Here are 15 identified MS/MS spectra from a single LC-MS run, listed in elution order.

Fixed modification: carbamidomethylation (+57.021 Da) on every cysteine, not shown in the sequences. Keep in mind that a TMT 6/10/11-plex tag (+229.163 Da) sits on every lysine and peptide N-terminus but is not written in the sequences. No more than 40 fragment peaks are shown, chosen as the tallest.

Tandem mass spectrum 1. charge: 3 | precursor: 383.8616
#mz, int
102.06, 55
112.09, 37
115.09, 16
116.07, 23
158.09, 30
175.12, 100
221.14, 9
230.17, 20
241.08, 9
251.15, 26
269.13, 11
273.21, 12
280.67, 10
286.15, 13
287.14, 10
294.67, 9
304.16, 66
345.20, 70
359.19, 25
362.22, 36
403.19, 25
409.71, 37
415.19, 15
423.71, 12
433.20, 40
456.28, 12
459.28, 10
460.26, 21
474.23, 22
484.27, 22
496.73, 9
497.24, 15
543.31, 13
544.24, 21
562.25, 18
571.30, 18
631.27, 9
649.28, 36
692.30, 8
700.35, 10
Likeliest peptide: DRSEEER (99%)
Error: +0.4 ppm
Bonds covered: 6 of 6
Protein match: Moesin (Msn, P26041)
Precursor neutral mass: 1148.563 Da
Ions assigned: [(102.06, "immonium E"), (112.09, "immonium R-NH3"), (158.09, "y1-NH3"), (175.12, "y1"), (230.17, "cleaved tag"), (251.15, "b2 2+"), (286.15, "y2-H2O"), (287.14, "y2-NH3"), (294.67, "b3 2+"), (304.16, "y2"), (345.20, "b1"), (359.19, "b4 2+"), (403.19, "y6 2+"), (415.19, "y3-H2O"), (423.71, "b5 2+"), (433.20, "y3"), (484.27, "b2-NH3"), (544.24, "y4-H2O"), (562.25, "y4"), (571.30, "b3-NH3"), (631.27, "y5-H2O"), (649.28, "y5"), (700.35, "b4-NH3")]

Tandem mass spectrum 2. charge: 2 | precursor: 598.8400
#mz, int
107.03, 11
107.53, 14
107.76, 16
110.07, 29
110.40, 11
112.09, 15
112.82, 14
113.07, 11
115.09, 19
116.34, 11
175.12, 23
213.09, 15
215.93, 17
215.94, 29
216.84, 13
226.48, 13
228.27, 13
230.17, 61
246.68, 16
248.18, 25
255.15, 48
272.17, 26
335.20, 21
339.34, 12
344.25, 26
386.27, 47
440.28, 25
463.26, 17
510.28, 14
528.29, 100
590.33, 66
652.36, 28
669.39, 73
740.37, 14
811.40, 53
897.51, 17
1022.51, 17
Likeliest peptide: RAPDQQPR (95%)
Error: +2.5 ppm
Bonds covered: 5 of 7
Protein match: rRNA methyltransferase 3, mitochondrial (Mrm3, Q5ND52)
Precursor neutral mass: 1195.665 Da
Ions assigned: [(112.09, "immonium R-NH3"), (175.12, "y1"), (213.09, "PD internal"), (230.17, "cleaved tag"), (255.15, "y2-NH3"), (272.17, "y2"), (335.20, "b4 2+"), (386.27, "b1"), (440.28, "b2-NH3"), (463.26, "b6 2+"), (510.28, "y4-H2O"), (528.29, "y4"), (590.33, "prec-NH3 2+"), (652.36, "b4-NH3"), (669.39, "b4"), (740.37, "y6"), (811.40, "y7")]

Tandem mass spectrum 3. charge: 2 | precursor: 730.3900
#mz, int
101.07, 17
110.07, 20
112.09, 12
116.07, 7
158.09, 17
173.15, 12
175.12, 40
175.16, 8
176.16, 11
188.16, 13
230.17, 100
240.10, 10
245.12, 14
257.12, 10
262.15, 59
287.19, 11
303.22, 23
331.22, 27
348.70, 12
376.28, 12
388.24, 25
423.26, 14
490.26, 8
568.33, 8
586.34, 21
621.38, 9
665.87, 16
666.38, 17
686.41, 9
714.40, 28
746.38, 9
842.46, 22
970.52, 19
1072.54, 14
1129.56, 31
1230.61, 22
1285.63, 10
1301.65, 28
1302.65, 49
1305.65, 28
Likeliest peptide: TGPTQQQVESR (99%)
Error: +1.7 ppm
Bonds covered: 8 of 10
Protein match: MAPK regulated corepressor interacting protein 2 (Mcrip2, Q9CQB2)
Precursor neutral mass: 1458.765 Da
Ions assigned: [(101.07, "immonium Q"), (112.09, "immonium R-NH3"), (158.09, "y1-NH3"), (175.12, "y1"), (230.17, "cleaved tag"), (245.12, "y2-NH3"), (257.12, "QQ internal"), (262.15, "y2"), (303.22, "a1"), (331.22, "b1"), (388.24, "b2"), (490.26, "y4"), (568.33, "b4-H2O"), (586.34, "b4"), (686.41, "a5"), (714.40, "b5"), (746.38, "y6"), (842.46, "b6"), (970.52, "b7"), (1072.54, "y9"), (1129.56, "y10")]

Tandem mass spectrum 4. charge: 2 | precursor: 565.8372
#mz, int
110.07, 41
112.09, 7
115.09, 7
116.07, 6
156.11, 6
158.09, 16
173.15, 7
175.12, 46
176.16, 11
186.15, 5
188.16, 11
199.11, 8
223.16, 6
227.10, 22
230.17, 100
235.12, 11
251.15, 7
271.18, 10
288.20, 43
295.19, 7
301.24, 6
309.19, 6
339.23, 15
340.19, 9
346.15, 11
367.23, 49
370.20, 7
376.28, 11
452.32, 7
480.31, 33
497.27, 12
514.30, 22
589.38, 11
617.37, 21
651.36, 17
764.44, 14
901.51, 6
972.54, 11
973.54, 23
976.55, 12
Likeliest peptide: HIHPELR (99%)
Error: +3.5 ppm
Bonds covered: 5 of 6
Precursor neutral mass: 1129.660 Da
Ions assigned: [(110.07, "immonium H"), (112.09, "immonium R-NH3"), (158.09, "y1-NH3"), (175.12, "y1"), (199.11, "PE-CO internal"), (223.16, "IH-CO internal"), (227.10, "PE internal"), (230.17, "cleaved tag"), (235.12, "HP internal"), (251.15, "IH internal"), (271.18, "y2-NH3"), (288.20, "y2"), (339.23, "a1"), (340.19, "PEL internal"), (367.23, "b1"), (452.32, "a2"), (480.31, "b2"), (497.27, "y4-NH3"), (514.30, "y4"), (589.38, "a3"), (617.37, "b3"), (651.36, "y5"), (764.44, "y6")]

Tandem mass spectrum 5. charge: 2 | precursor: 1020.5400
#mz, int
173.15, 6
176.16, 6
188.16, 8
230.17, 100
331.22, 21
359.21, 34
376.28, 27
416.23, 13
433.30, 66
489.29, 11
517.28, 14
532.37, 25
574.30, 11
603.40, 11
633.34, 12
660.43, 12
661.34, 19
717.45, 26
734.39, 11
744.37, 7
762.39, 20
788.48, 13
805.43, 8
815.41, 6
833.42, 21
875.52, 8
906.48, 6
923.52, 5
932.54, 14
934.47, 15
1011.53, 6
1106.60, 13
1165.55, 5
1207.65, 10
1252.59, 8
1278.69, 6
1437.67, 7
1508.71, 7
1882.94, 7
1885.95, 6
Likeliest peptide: EGTGSTATSSGSAGGAVGK (99%)
Error: +5.8 ppm
Bonds covered: 17 of 18
Precursor neutral mass: 2039.065 Da
Ions assigned: [(230.17, "cleaved tag"), (331.22, "a1"), (359.21, "b1"), (376.28, "y1"), (416.23, "b2"), (433.30, "y2"), (489.29, "a3"), (517.28, "b3"), (532.37, "y3"), (574.30, "b4"), (603.40, "y4"), (633.34, "a5"), (660.43, "y5"), (661.34, "b5"), (717.45, "y6"), (734.39, "a6"), (744.37, "b6-H2O"), (762.39, "b6"), (788.48, "y7"), (805.43, "a7"), (815.41, "b7-H2O"), (833.42, "b7"), (875.52, "y8"), (906.48, "a8"), (932.54, "y9"), (934.47, "b8"), (1011.53, "prec-H2O 2+"), (1106.60, "y11"), (1165.55, "b11"), (1207.65, "y12"), (1252.59, "b12"), (1278.69, "y13"), (1437.67, "b15"), (1508.71, "b16")]

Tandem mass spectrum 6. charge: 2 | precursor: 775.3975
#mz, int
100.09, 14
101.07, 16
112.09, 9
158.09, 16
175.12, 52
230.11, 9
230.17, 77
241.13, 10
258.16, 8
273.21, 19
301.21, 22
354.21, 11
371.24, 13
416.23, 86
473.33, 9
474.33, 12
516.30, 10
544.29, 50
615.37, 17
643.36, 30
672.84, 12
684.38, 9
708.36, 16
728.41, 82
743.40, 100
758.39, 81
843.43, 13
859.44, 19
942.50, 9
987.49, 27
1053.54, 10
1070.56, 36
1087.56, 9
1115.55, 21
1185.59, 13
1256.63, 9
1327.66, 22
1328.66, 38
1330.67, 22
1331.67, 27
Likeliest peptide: ADQVDTQQLM[Oxidation]R (99%)
Error: +2.3 ppm
Bonds covered: 9 of 10
Protein match: EH domain-containing protein 4 (Ehd4, Q9EQP2)
Precursor neutral mass: 1548.780 Da
Ions assigned: [(101.07, "immonium Q"), (112.09, "immonium R-NH3"), (158.09, "y1-NH3"), (175.12, "y1"), (230.11, "TQ internal"), (230.17, "cleaved tag"), (258.16, "y2-CH4SO"), (273.21, "a1"), (301.21, "b1"), (371.24, "y3-CH4SO"), (416.23, "b2"), (516.30, "a3"), (544.29, "b3"), (615.37, "a4"), (643.36, "b4"), (728.41, "y6-CH4SO"), (743.40, "prec-CH4SO 2+"), (758.39, "b5"), (843.43, "y7-CH4SO"), (859.44, "b6"), (942.50, "y8-CH4SO"), (987.49, "b7"), (1070.56, "y9-CH4SO"), (1087.56, "a8"), (1115.55, "b8"), (1185.59, "y10-CH4SO")]

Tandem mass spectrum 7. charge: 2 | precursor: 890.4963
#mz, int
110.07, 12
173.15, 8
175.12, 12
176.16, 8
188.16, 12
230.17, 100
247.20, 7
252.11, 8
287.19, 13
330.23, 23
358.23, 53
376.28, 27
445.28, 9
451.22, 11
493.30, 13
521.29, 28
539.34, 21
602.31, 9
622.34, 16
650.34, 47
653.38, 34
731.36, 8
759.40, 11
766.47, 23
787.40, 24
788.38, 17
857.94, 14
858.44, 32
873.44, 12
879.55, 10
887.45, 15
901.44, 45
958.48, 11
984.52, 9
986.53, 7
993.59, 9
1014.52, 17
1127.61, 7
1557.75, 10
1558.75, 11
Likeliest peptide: QYEHNIINYK (99%)
Error: +3.3 ppm
Bonds covered: 9 of 9
Protein match: Alpha-actinin-2 (Actn2, Q9JI91)
Precursor neutral mass: 1778.978 Da
Ions assigned: [(110.07, "immonium H"), (230.17, "cleaved tag"), (252.11, "HN internal"), (330.23, "a1"), (358.23, "b1"), (376.28, "y1"), (451.22, "b5 2+"), (493.30, "a2"), (521.29, "b2"), (539.34, "y2"), (622.34, "a3"), (650.34, "b3"), (653.38, "y3"), (759.40, "a4"), (766.47, "y4"), (787.40, "b4"), (873.44, "a5"), (879.55, "y5"), (901.44, "b5"), (986.53, "a6"), (993.59, "y6"), (1014.52, "b6"), (1127.61, "b7")]
Likely also present: GWEEGVAQM[Oxidation]SVGQR (2+), giving y1 175.12, b3 602.31, b4 731.36, b5 788.38, b6 887.45, b7 958.48

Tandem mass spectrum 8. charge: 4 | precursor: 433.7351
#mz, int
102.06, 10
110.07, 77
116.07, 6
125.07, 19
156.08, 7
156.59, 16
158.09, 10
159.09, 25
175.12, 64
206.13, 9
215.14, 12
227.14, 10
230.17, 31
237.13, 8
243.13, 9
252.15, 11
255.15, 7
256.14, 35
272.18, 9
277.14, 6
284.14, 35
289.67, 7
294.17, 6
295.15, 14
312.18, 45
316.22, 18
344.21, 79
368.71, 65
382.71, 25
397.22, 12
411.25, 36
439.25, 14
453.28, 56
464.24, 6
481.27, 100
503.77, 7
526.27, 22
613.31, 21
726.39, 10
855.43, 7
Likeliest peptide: NHPWLELSDVHR (99%)
Error: +3.3 ppm
Bonds covered: 11 of 11
Protein match: Polymerase delta-interacting protein 2 (Poldip2, Q91VA6)
Precursor neutral mass: 1730.911 Da
Ions assigned: [(102.06, "immonium E"), (110.07, "immonium H"), (156.59, "y2 2+"), (158.09, "y1-NH3"), (159.09, "immonium W"), (175.12, "y1"), (206.13, "y3 2+"), (215.14, "LE-CO internal"), (230.17, "cleaved tag"), (237.13, "VH internal"), (243.13, "LE internal"), (256.14, "PW-CO internal"), (284.14, "PW internal"), (289.67, "b3 2+"), (294.17, "y2-H2O"), (295.15, "y2-NH3"), (312.18, "y2"), (316.22, "a1"), (344.21, "b1"), (382.71, "b4 2+"), (397.22, "PWL internal"), (411.25, "y3"), (439.25, "b5 2+"), (453.28, "a2"), (464.24, "b2-NH3"), (481.27, "b2"), (503.77, "b6 2+"), (526.27, "y4"), (613.31, "y5"), (726.39, "y6"), (855.43, "y7")]

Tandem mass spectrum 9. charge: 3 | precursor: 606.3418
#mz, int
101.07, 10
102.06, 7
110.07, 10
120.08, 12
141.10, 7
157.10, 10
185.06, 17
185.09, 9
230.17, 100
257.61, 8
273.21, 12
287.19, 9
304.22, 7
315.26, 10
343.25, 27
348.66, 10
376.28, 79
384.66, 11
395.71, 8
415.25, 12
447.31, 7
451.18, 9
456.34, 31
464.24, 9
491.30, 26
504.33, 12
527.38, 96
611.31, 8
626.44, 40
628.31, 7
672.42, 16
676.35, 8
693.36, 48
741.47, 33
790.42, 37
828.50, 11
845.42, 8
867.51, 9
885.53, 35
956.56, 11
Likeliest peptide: LLAVDSGAAPSDDK (99%)
Error: +2.8 ppm
Bonds covered: 12 of 13
Protein match: Nascent polypeptide-associated complex subunit alpha, muscle-specific form (Naca, P70670)
Precursor neutral mass: 1816.004 Da
Ions assigned: [(157.10, "PS-CO internal"), (185.09, "PS internal"), (230.17, "cleaved tag"), (315.26, "a1"), (343.25, "b1"), (376.28, "y1"), (395.71, "y5 2+"), (456.34, "b2"), (491.30, "y2"), (527.38, "b3"), (626.44, "b4"), (693.36, "y4"), (741.47, "b5"), (790.42, "y5"), (828.50, "b6"), (867.51, "b7-H2O"), (885.53, "b7"), (956.56, "b8")]

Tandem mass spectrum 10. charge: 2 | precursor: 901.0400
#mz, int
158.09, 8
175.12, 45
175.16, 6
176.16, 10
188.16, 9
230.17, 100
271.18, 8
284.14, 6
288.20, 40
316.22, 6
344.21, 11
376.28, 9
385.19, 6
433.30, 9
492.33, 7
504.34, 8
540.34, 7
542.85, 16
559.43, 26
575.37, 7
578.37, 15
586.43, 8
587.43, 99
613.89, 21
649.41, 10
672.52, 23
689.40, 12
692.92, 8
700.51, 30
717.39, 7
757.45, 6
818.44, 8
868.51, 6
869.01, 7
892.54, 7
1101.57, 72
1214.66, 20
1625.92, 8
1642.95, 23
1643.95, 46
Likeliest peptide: KIPWTAAASELR (99%)
Error: -0.5 ppm
Bonds covered: 10 of 11
Protein match: SRA stem-loop-interacting RNA-binding protein, mitochondrial (Slirp, Q9D8T7)
Precursor neutral mass: 1800.065 Da
Ions assigned: [(158.09, "y1-NH3"), (175.12, "y1"), (230.17, "cleaved tag"), (271.18, "y2-NH3"), (284.14, "PW internal"), (288.20, "y2"), (385.19, "PWT internal"), (559.43, "a1"), (578.37, "b6 2+"), (587.43, "b1"), (613.89, "b7 2+"), (649.41, "b8 2+"), (672.52, "a2"), (692.92, "b9 2+"), (700.51, "b2"), (717.39, "y7"), (757.45, "b10 2+"), (818.44, "y8"), (892.54, "prec-NH3 2+"), (1101.57, "y10"), (1214.66, "y11")]

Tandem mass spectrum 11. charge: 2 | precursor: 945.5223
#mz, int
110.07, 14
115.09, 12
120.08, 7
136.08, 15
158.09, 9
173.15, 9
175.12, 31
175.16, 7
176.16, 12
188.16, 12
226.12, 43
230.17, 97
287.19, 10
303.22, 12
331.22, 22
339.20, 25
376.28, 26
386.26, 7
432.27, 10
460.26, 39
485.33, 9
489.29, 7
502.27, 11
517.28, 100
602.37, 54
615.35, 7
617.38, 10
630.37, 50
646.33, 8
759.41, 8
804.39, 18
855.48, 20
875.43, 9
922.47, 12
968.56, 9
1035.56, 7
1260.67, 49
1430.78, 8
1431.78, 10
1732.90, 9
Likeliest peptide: TEGIPQIYLAANSGAR (99%)
Error: +4.8 ppm
Bonds covered: 9 of 15
Protein match: Acetyl-CoA carboxylase 2 (Acacb, E9Q4Z2)
Precursor neutral mass: 1889.030 Da
Ions assigned: [(136.08, "immonium Y"), (158.09, "y1-NH3"), (175.12, "y1"), (226.12, "PQ internal"), (230.17, "cleaved tag"), (303.22, "a1"), (331.22, "b1"), (339.20, "IPQ internal"), (432.27, "a2"), (460.26, "b2"), (489.29, "a3"), (502.27, "PQIY internal"), (517.28, "b3"), (602.37, "a4"), (615.35, "PQIYL internal"), (630.37, "b4"), (646.33, "y7"), (759.41, "y8"), (855.48, "b6"), (922.47, "y9"), (968.56, "b7"), (1035.56, "y10"), (1260.67, "y12"), (1430.78, "y14"), (1431.78, "y14 isotope")]

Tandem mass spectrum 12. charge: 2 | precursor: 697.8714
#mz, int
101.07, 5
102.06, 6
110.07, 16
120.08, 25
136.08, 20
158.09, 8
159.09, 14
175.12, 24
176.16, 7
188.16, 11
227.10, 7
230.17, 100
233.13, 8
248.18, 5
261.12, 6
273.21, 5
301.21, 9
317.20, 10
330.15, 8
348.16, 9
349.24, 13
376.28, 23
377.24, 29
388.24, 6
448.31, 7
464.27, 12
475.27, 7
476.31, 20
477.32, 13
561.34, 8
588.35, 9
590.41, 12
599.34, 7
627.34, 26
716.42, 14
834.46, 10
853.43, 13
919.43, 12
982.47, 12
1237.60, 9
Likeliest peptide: FVPYSYFSR (90%)
Error: +3.5 ppm
Bonds covered: 3 of 8
Protein match: Oxysterol-binding protein 1 (Osbp, Q3B7Z2)
Precursor neutral mass: 1393.728 Da
Ions assigned: [(120.08, "immonium F"), (136.08, "immonium Y"), (158.09, "y1-NH3"), (175.12, "y1"), (230.17, "cleaved tag"), (330.15, "PYS-H2O internal"), (348.16, "PYS internal"), (349.24, "a1"), (377.24, "b1"), (448.31, "a2"), (476.31, "b2"), (919.43, "y7")]

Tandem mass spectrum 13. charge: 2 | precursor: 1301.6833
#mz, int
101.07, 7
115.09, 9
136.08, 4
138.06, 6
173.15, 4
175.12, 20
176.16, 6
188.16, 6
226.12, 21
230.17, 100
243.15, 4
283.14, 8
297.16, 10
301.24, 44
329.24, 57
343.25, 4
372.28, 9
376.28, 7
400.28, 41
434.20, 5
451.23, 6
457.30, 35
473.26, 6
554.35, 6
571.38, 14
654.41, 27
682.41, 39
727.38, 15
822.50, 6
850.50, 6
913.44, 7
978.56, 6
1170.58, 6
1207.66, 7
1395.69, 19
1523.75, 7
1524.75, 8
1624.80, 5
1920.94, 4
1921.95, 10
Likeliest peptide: VAGPQPAQTGAPQGSLGEYLFER (99%)
Error: +5.0 ppm
Bonds covered: 14 of 22
Precursor neutral mass: 2601.352 Da
Ions assigned: [(101.07, "immonium Q"), (136.08, "immonium Y"), (175.12, "y1"), (226.12, "PQ internal"), (230.17, "cleaved tag"), (283.14, "GPQ internal"), (297.16, "QPA internal"), (301.24, "a1"), (329.24, "b1"), (372.28, "a2"), (400.28, "b2"), (434.20, "y3-NH3"), (451.23, "y3"), (457.30, "b3"), (554.35, "b4"), (654.41, "a5"), (682.41, "b5"), (727.38, "y5"), (822.50, "a7"), (850.50, "b7"), (913.44, "y7"), (978.56, "b8"), (1170.58, "y10"), (1207.66, "b11"), (1395.69, "y12"), (1523.75, "y14"), (1524.75, "y14 isotope"), (1624.80, "y15"), (1920.94, "y18"), (1921.95, "y18 isotope")]

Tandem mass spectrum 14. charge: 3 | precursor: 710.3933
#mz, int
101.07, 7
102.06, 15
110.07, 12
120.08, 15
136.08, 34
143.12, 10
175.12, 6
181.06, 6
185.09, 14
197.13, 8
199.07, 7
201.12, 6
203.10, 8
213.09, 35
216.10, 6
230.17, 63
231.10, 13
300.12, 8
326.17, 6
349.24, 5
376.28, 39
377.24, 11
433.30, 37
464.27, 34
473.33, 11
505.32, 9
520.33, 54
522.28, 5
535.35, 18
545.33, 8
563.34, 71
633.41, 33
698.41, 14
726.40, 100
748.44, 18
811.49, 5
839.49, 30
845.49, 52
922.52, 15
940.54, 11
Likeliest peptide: FSVYITESQPDLSGK (99%)
Error: +5.8 ppm
Bonds covered: 12 of 14
Protein match: Translation initiation factor eIF2B subunit alpha (Eif2b1, Q99LC8)
Precursor neutral mass: 2128.158 Da
Ions assigned: [(101.07, "immonium Q"), (102.06, "immonium E"), (120.08, "immonium F"), (136.08, "immonium Y"), (185.09, "PD-CO internal"), (201.12, "LS internal"), (203.10, "TE-CO internal"), (213.09, "PD internal"), (216.10, "SQ internal"), (230.17, "cleaved tag"), (231.10, "TE internal"), (326.17, "PDL internal"), (349.24, "a1"), (376.28, "y1"), (377.24, "b1"), (433.30, "y2"), (464.27, "b2"), (520.33, "y3"), (522.28, "y8-NH3 2+"), (535.35, "a3"), (545.33, "b3-H2O"), (563.34, "b3"), (633.41, "y4"), (698.41, "a4"), (726.40, "b4"), (748.44, "y5"), (811.49, "a5"), (839.49, "b5"), (845.49, "y6"), (922.52, "b6-H2O"), (940.54, "b6")]

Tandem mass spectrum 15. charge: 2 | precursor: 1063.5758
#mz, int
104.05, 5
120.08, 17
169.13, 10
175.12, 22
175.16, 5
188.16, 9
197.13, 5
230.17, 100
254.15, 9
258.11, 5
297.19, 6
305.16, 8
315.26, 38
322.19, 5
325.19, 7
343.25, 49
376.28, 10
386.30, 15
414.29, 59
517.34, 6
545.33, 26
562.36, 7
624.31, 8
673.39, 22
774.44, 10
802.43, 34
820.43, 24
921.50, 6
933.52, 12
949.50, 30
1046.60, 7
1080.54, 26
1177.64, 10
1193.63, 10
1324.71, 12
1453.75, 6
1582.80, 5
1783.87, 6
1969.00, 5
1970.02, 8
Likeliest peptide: LAMQEFMILPVGASSFR (99%)
Error: +4.9 ppm
Bonds covered: 12 of 16
Precursor neutral mass: 2125.137 Da
Ions assigned: [(104.05, "immonium M"), (120.08, "immonium F"), (169.13, "PV-CO internal"), (175.12, "y1"), (197.13, "PV internal"), (230.17, "cleaved tag"), (254.15, "PVG internal"), (258.11, "QE internal"), (305.16, "y2-NH3"), (315.26, "a1"), (322.19, "y2"), (325.19, "PVGA internal"), (343.25, "b1"), (386.30, "a2"), (414.29, "b2"), (517.34, "a3"), (545.33, "b3"), (624.31, "y6"), (673.39, "b4"), (774.44, "a5"), (802.43, "b5"), (820.43, "y8"), (921.50, "a6"), (933.52, "y9"), (949.50, "b6"), (1046.60, "y10"), (1080.54, "b7"), (1177.64, "y11"), (1193.63, "b8"), (1324.71, "y12"), (1453.75, "y13"), (1783.87, "y16")]

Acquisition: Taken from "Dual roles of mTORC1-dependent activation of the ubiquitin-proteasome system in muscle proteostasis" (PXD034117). The sample was prepared from Mus musculus. Recorded for this sample: material: skeletal muscle. Protease: trypsin. Run on Q Exactive HF.